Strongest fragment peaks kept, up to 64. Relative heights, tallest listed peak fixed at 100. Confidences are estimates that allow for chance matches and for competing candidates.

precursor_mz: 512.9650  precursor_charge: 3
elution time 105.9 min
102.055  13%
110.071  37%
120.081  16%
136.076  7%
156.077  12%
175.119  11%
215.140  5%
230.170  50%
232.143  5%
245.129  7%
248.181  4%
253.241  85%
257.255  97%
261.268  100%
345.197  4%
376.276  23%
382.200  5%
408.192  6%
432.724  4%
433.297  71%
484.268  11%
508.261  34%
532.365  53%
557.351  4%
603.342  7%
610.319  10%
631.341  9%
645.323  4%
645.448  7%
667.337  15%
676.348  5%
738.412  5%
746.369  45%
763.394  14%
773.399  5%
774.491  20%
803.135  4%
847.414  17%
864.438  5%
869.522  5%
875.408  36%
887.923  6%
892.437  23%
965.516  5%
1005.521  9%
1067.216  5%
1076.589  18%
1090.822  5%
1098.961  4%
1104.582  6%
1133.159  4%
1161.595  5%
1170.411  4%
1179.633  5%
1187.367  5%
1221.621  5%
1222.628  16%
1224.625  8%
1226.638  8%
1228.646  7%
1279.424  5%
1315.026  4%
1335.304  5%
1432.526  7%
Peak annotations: 102.055 imm. E | 120.081 imm. F | 230.170 cleaved tag | 345.197 b(1) | 376.276 y(1) | 382.200 b(4)++ | 433.297 y(2) | 484.268 b(2)-NH3 | 532.365 y(3) | 631.341 b(3)-NH3 | 645.448 y(4) | 746.369 b(4)-NH3 | 763.394 b(4) | 774.491 y(5) | 864.438 a(5) | 875.408 b(5)-NH3 | 892.437 b(5) | 1005.521 b(6) | 1076.589 a(7) | 1104.582 b(7)
ID: (tmt)-DRFDEIVGK(tmt)
How sure: 99%
Also possible: none
Mods: a TMT 6/10/11-plex tag on the N-terminus and a TMT 6/10/11-plex tag on K9
Monoisotopic mass: 1535.8713 Da
Precursor error: +1.2 ppm
Share of listed intensity explained: 42%
Bonds covered: 6 of 8
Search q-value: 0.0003
From protein: GPR158/179 extracellular domain-containing protein (MGAL_10B009513, A0A8B6DC29)
Order taken from the database: R2-D4

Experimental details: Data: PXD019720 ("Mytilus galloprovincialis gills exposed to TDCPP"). The sample was sourced from Mytilus galloprovincialis. Experimental condition: run type: fraction series; material: gills; mixed conditions: control, solvent control (acetone) and TDCPP 10 µg/L at 7 and 28 days; extract: high pH reversed-phase peptide fraction; fraction: fraction 4. The protease used was trypsin. The mass spectrometer used for acquisition was LTQ Orbitrap Elite.